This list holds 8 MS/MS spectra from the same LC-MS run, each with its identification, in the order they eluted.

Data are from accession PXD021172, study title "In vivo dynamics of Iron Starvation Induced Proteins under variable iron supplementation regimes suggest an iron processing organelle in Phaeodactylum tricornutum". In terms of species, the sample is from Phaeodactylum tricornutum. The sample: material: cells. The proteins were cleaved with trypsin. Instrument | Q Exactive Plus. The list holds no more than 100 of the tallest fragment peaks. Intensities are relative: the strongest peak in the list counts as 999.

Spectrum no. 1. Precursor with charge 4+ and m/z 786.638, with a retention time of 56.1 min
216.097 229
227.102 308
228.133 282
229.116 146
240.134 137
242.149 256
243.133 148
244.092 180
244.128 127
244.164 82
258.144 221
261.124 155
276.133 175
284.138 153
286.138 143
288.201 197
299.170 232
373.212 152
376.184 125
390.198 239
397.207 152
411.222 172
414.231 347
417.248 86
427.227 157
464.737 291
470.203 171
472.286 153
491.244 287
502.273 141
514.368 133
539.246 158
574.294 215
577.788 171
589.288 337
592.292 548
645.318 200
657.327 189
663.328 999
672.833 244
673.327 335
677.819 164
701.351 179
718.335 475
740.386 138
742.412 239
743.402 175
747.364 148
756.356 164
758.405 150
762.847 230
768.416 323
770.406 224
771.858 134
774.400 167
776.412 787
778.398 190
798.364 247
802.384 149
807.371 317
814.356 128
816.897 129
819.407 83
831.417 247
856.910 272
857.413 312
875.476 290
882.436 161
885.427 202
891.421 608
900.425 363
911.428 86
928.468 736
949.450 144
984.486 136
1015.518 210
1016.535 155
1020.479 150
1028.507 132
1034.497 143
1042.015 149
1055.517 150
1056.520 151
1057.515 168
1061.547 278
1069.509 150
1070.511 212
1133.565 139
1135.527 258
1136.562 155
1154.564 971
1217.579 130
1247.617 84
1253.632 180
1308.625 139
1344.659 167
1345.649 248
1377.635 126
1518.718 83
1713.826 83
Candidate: AGLYPHYTAWGHSTAVSPWGEVIATTNEK
Est. probability: 0.99
Modified residues: none
Order not shown by the fragments: A1-L3, Y4-P5, H6-Y7, T8-G11, S13-T14, N27-K29
Assignments: 663.328 [y6] | 776.412 [y7] | 891.421 [b17-18^2] | 592.292 [y5] | 900.425 [b17^2] | 807.371 [b15^2] | 857.413 [b16^2 M+1] | 875.476 [y8] | 491.244 [y4] | 1061.547 [y10] | 856.910 [b16^2] | 242.149 [b3] | 798.364 [b15-18^2] | 672.833 [y12^2] | 390.198 [y3] | 762.847 [b14-18^2] | 258.144 [y2-18] | 1070.511 [b20^2] | 885.427 [b8-18] | 645.318 [y6-18] | 470.203 [internal PWGE] | 1344.659 [y12] | 677.819 [b12^2] | 758.405 [y7-18] | 802.384 [b7] | 286.138 [internal GEV] | 502.273 [b5] | 771.858 [b14^2] | 1217.579 [b11] | 1247.617 [y11]

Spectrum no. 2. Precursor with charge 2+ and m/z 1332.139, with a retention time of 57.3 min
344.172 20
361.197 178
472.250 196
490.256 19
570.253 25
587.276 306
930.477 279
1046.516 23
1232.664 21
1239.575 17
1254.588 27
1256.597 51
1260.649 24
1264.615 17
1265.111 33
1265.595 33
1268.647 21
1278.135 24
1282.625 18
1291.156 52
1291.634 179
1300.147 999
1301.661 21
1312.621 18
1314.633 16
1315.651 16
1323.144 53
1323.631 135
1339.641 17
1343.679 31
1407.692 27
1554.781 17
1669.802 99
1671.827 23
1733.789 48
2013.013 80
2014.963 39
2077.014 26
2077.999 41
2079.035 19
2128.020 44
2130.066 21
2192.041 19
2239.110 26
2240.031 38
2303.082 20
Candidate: RLSDDSSLTATLM[Oxidation]PNDNLNVEWR
Est. probability: 0.90
Modified residues: oxidation on M13
Order not shown by the fragments: R1-D4, S6-A10, T11-L12, P14-D16, N17-E21, W22-R23
Assignments: 1300.147 [precursor-64^2] | 587.276 [b5] | 930.477 [y7] | 472.250 [b4] | 361.197 [y2] | 1323.631 [precursor-17^2] | 1669.802 [b16-64] | 2013.013 [y18-64] | 1323.144 [precursor-18^2] | 1256.597 [y10] | 1733.789 [b16] | 2128.020 [y19-64] | 1343.679 [b13-64] | 1407.692 [b13] | 2077.014 [y18] | 570.253 [b5-17] | 1260.649 [b12] | 1046.516 [b10] | 2303.082 [b21] | 344.172 [y2-17] | 2192.041 [y19] | 1339.641 [y11-64] | 1239.575 [y10-17] | 1554.781 [b15-64]

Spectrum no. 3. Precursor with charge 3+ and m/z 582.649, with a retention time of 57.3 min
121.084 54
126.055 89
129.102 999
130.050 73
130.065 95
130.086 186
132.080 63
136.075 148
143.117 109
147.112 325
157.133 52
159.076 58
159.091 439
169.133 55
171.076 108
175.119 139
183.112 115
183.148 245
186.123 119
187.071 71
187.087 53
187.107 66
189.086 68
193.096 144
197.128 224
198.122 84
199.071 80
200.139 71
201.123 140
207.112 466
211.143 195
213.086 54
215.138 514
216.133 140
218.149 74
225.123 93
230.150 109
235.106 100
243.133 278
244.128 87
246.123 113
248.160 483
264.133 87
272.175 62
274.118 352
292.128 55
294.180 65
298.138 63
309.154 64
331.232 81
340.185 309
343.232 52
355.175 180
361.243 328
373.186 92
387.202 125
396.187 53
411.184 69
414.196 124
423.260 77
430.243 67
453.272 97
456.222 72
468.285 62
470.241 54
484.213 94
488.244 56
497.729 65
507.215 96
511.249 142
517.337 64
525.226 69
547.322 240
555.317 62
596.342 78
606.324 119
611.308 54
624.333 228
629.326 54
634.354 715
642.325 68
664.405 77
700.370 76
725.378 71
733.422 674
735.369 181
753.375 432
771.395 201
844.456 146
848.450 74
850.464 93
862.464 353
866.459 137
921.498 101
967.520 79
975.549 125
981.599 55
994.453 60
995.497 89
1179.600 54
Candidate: ESSKPLELEVSWLTK
Est. probability: 0.99
Modified residues: none
Order not shown by the fragments: E1-E7
Assignments: 129.102 [y1-18] | 634.354 [y5] | 733.422 [y6] | 248.160 [y2] | 159.091 [immonium W] | 753.375 [b7-18] | 862.464 [y7] | 361.243 [y3] | 147.112 [y1] | 340.185 [internal PLE] | 547.322 [y4] | 624.333 [b6-18] | 130.086 [y1-17] | 355.175 [internal VSW-18] | 844.456 [y7-18] | 511.249 [b5-18] | 866.459 [b8-18] | 975.549 [y8] | 387.202 [internal SWL] | 414.196 [b4-18] | 230.150 [y2-18] | 453.272 [internal PLEL] | 373.186 [internal VSW] | 995.497 [b9-18] | 199.071 [b2-18] | 189.086 [a2] | 343.232 [y3-18]

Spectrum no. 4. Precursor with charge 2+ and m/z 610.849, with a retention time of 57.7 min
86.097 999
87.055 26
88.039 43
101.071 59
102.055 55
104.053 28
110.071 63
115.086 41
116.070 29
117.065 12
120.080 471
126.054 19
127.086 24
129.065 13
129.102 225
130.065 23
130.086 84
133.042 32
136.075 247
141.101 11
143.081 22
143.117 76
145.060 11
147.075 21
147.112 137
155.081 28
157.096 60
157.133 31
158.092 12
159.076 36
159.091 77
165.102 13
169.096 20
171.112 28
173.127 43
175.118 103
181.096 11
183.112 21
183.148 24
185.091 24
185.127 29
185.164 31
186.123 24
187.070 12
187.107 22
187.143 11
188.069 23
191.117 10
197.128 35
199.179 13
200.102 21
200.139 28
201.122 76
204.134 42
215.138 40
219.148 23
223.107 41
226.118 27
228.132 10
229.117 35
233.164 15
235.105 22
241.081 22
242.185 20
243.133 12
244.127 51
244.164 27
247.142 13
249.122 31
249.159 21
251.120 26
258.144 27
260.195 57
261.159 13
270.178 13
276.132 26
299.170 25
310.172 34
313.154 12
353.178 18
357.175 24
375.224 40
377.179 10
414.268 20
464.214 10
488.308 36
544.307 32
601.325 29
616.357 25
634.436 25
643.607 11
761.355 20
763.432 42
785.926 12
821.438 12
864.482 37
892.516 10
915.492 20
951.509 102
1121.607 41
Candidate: VGISTFQLDIK
Est. probability: 0.99
Modified residues: none
Order not shown by the fragments: none
Assignments: 86.097 [immonium L/I] | 120.080 [immonium F] | 129.102 [a2] | 147.112 [y1] | 951.509 [y8] | 130.086 [y1-17] | 143.117 [internal GI-28] | 201.122 [internal IS] | 157.096 [b2] | 101.071 [immonium Q] | 260.195 [y2] | 173.127 [internal IS-28] | 88.039 [immonium D] | 763.432 [y6] | 1121.607 [y10] | 375.224 [y3] | 864.482 [y7] | 488.308 [y4] | 229.117 [internal LD] | 249.122 [internal TF] | 171.112 [internal GI] | 258.144 [internal GIS] | 276.132 [internal FQ] | 616.357 [y5] | 357.175 [internal QLD] | 183.112 [internal IS-18] | 242.185 [a3] | 270.178 [b3] | 464.214 [internal STFQ] | 377.179 [internal TFQ]

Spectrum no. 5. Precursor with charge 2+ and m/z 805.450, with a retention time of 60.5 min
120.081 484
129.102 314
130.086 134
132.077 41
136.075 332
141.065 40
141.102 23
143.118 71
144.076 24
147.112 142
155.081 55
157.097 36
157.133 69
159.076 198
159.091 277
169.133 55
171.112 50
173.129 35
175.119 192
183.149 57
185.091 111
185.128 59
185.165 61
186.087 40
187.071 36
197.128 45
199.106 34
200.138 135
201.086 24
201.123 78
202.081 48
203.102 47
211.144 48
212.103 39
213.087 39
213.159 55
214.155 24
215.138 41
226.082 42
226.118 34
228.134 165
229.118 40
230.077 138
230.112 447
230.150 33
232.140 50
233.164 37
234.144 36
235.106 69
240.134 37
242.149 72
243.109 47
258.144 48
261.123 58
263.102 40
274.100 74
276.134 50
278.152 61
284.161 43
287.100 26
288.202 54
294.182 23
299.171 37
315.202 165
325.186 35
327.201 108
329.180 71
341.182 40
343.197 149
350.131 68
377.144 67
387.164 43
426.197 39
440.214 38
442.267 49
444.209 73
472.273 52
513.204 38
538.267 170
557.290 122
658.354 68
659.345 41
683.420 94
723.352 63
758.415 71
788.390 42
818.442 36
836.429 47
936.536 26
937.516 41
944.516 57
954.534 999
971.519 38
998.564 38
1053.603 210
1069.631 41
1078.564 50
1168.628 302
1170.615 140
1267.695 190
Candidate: TGAIVDVPVGNELLGR
Est. probability: 0.99
Modified residues: none
Order not shown by the fragments: T1-G2, P8-V9, G10-L14
Assignments: 954.534 [y9] | 230.112 [b3] | 1168.628 [y11] | 1053.603 [y10] | 159.076 [b2] | 175.119 [y1] | 1267.695 [y12] | 315.202 [a4] | 343.197 [b4] | 557.290 [b6] | 242.149 [internal GAI] | 758.415 [y7] | 232.140 [y2] | 442.267 [b5] | 937.516 [y9-17] | 141.065 [b2-18] | 212.103 [b3-18] | 325.186 [b4-18]

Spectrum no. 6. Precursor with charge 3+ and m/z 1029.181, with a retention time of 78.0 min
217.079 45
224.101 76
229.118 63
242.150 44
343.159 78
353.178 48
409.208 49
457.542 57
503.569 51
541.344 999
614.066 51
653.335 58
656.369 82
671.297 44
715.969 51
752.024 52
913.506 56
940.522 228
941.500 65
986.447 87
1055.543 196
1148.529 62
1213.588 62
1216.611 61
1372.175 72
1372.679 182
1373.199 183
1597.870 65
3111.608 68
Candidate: GSPTPTLDEYAENITKEAIDGNLDPVIGR
Est. probability: 0.90
Modified residues: none
Order not shown by the fragments: G1-T4, P5-L7, D8-I14, T15-I19, G21-L23, P25-R29
Assignments: 541.344 [y5] | 940.522 [y9] | 1055.543 [y10] | 1372.679 [y25^2 M+1] | 656.369 [y6] | 343.159 [b4] | 224.101 [b3-18] | 1372.175 [y25^2] | 1597.870 [y15] | 229.118 [internal LD] | 1216.611 [y22^2]

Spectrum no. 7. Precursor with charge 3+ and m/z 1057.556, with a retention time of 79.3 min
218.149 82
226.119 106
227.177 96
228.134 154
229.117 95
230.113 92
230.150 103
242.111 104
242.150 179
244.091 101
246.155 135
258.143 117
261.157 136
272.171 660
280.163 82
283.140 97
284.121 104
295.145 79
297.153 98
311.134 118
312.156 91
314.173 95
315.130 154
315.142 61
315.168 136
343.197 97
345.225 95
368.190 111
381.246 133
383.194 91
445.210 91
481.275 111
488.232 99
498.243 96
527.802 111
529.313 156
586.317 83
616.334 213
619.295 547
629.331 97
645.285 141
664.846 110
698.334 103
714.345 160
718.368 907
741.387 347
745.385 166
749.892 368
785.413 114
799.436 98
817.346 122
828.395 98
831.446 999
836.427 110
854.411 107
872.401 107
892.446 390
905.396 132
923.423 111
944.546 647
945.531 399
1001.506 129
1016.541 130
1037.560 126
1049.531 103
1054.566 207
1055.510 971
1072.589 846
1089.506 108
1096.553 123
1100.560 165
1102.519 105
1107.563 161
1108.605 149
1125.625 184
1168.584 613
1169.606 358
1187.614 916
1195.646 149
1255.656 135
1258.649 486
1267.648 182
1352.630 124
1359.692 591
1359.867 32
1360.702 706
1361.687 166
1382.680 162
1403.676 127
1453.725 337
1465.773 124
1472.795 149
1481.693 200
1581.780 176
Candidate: VAAGSIQNSLLASSQAAEITADGAIIVNC[Carbamidomethyl]VAR
Est. probability: 0.90
Modified residues: carbamidomethylation on C29
Order not shown by the fragments: V1-A3, G4-N8, S9-A12, S13-E18, G23-A24, N28-C29, A31-R32
Assignments: 831.446 [y7] | 1187.614 [y11] | 718.368 [y6] | 1072.589 [y10] | 1360.702 [y13 M+1] | 944.546 [y8] | 1359.692 [y13] | 619.295 [y5] | 1258.649 [y12] | 1169.606 [y11-18] | 741.387 [b8] | 1125.625 [b12] | 242.150 [b3] | 315.130 [internal ADGA] | 1472.795 [y14] | 1108.605 [b12-17] | 1195.646 [b13-17] | 315.168 [internal NSL] | 246.155 [y2] | 1037.560 [b11-17] | 258.143 [internal GSI] | 481.275 [b6-18] | 368.190 [b5-18] | 244.091 [internal ADG] | 488.232 [y4-17] | 297.153 [internal NSL-18] | 345.225 [y3]

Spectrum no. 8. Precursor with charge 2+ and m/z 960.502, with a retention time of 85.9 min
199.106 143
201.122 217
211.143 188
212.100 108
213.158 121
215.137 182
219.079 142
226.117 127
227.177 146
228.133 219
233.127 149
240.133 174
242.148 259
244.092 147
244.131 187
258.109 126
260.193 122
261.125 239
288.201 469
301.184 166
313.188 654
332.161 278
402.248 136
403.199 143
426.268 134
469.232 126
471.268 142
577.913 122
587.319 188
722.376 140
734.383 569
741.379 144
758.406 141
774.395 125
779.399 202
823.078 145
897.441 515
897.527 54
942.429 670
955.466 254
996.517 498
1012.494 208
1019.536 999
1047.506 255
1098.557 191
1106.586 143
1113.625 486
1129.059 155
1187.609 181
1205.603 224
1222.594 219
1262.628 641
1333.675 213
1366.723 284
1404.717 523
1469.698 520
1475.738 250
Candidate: LAM[Oxidation]LAAAGWPLSELFDAK
Est. probability: 0.90
Modified residues: oxidation on M3
Order not shown by the fragments: L1-M3, P10-S12, E13-K18
Assignments: 1019.536 [y9] | 1262.628 [y11] | 1404.717 [y13] | 332.161 [b3] | 1475.738 [y14] | 1205.603 [y10] | 201.122 [y2-17] | 1333.675 [y12] | 587.319 [b6] | 1187.609 [y10-18] | 403.199 [internal AM[Oxidation]LA] | 722.376 [y6]